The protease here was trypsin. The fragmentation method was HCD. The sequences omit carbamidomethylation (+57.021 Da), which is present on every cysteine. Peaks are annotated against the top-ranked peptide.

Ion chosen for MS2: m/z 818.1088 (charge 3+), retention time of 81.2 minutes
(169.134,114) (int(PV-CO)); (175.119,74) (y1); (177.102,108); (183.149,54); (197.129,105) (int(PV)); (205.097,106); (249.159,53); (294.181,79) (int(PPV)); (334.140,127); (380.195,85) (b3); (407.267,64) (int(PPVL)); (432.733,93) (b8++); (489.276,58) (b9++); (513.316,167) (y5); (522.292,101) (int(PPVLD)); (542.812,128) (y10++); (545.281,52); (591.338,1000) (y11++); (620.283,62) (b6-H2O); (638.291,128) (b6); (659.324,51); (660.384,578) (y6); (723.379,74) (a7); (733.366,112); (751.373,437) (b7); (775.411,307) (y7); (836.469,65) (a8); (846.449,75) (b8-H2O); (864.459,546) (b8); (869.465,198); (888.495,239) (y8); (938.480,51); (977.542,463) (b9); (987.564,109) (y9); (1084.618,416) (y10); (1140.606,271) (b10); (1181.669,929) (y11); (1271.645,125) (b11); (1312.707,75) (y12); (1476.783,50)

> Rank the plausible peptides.
1) EIHSGNLIIYMPPVLDFPAAVR, secure, 99%

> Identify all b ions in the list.
b3, b6, b7, b8, b9, b10 and b11.